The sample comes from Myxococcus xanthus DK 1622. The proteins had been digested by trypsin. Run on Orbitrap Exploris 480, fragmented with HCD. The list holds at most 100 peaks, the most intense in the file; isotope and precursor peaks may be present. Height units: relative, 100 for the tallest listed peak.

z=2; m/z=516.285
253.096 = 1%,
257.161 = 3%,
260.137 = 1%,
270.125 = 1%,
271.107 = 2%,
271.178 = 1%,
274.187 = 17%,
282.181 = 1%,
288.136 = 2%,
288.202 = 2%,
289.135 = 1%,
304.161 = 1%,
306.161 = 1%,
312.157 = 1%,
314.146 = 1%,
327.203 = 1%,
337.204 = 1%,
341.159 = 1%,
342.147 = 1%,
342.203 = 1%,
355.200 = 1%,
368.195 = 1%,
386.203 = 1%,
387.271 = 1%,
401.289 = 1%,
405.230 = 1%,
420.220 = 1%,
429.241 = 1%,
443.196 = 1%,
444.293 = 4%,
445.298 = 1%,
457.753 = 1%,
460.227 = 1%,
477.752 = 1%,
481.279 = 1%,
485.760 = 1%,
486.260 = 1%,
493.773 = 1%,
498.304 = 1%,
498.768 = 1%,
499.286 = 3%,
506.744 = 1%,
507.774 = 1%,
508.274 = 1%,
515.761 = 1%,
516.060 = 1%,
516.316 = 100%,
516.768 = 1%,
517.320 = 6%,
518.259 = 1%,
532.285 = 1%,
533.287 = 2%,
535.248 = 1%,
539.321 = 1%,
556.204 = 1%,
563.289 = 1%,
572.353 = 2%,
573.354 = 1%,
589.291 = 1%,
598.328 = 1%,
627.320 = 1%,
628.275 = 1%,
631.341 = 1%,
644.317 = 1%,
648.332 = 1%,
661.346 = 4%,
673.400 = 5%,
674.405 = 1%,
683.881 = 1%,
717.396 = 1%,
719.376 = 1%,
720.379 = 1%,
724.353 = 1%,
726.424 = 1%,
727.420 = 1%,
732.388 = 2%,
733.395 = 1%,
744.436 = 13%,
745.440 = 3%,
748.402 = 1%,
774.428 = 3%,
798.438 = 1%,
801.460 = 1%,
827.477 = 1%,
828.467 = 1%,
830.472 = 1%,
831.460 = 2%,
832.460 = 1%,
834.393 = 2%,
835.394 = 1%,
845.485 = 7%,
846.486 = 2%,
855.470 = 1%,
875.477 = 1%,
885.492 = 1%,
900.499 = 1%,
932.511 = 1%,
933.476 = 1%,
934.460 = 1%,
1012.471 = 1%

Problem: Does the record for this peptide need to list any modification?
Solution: Nope.

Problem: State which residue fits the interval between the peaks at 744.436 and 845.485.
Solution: A residue mass of 101.048, that of threonine (T), matches the observed gap of 101.049.

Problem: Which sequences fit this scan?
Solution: WTATQGVLR (99%)

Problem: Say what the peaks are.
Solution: a2 = 260.137, b2-H2O = 270.125, y2-NH3 = 271.178, b2 = 288.136, y2 = 288.202, y6²⁺ = 337.204, b3-H2O = 341.159, internal TQGV = 386.203, y3 = 387.271, y4 = 444.293, y4 M+1 = 445.298, p-NH3²⁺ = 507.774, p-NH3²⁺ M+1 = 508.274, y5 = 572.353, y5 M+1 = 573.354, b6-NH3 = 628.275, y6 = 673.400, y6 M+1 = 674.405, y7-H2O = 726.424, y7 = 744.436, y7 M+1 = 745.440, y8-H2O = 827.477, y8 = 845.485, y8 M+1 = 846.486

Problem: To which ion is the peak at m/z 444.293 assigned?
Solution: Ion y4 is the peak at m/z 444.293: the last 4 residues (GVLR), charge 1+.

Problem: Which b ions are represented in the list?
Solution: b2.